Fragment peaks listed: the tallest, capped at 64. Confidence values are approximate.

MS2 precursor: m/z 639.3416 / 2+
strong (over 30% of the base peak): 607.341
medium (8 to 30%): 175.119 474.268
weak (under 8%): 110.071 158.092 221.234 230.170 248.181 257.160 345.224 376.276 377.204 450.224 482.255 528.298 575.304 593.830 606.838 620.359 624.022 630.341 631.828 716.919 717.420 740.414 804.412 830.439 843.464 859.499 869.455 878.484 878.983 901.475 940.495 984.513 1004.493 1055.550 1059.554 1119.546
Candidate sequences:
1. (+229.16)-M(+15.99)AGAIDEAVR | secure, 99%
Modified residues: a TMT 6/10/11-plex tag on the N-terminus and oxidation on M1
Calculated monoisotopic mass: 1276.6648 Da
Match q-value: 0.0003
Taxon: Oceanidesulfovibrio marinus
Precursor neutral mass: 1276.669 Da
What each peak is:
y1	175.12
y3	345.22
y4	474.27
y8	830.44
y9	901.48
b1	377.20
b6	804.41
b8	1004.49
y1-NH3	158.09
y2-NH3	257.16
b6-CH4SO	740.41
b7-CH4SO	869.46
b8-CH4SO	940.50
p-CH4SO 2+	607.34
whole tag	230.17

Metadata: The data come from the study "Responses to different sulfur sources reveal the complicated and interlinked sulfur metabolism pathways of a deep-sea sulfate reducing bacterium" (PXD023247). The specimen is from Oceanidesulfovibrio marinus. Experimental condition: run type: fraction series; strain: CS1; material: cells. Proteolysis: trypsin. Acquisition: HCD on Q Exactive Plus.